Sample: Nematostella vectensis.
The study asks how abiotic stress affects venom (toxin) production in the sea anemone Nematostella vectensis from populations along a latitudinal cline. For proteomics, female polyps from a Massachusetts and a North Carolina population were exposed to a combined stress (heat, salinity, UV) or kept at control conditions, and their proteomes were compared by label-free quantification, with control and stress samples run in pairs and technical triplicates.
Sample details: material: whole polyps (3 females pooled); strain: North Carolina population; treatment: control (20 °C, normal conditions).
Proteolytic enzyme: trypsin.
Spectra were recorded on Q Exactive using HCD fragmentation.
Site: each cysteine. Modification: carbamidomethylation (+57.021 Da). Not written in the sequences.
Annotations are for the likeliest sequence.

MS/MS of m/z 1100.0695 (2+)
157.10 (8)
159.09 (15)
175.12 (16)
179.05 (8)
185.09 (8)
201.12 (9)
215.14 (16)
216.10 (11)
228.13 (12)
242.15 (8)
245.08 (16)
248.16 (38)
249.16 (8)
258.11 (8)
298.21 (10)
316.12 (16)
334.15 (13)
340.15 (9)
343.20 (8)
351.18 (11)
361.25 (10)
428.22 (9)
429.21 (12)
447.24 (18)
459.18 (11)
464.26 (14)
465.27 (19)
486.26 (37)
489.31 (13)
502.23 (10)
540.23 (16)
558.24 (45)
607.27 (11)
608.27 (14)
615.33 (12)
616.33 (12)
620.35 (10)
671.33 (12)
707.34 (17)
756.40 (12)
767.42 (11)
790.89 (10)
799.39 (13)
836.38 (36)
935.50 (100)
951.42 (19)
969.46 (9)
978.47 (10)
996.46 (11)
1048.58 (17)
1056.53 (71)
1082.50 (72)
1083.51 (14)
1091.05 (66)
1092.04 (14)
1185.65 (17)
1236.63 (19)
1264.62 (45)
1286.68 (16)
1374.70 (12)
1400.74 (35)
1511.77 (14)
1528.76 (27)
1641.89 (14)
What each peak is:
mz,ion
248.16,y2
361.25,y3
489.31,y5
620.35,y6
767.42,y7
935.50,y9
1048.58,y10
1185.65,y11
1286.68,y12
1400.74,y13
1528.76,y14
1641.89,y15
558.24,b5
671.33,b6
799.39,b7
1264.62,b11
1511.77,y14-NH3
756.40,y14-NH3^2+
340.15,b3-H2O
540.23,b5-H2O
996.46,b9-H2O
215.14,a2
1236.63,a11
1091.05,prec-H2O^2+
216.10,int. NT
242.15,int. IQ
245.08,int. DE
316.12,int. DEA
Peptide call: ELDEAIQNTHLPAFMGALTK
Confidence: 99%
Mass error: +9.2 ppm
Explained intensity: 52%
Source protein: Glutathione transferase (NEMVEDRAFT_v1g162659, A7RTW9)
Residues: 119-138
Order not fixed by the main ion series: E1-A5, P12-A13, G16-A17, T19-K20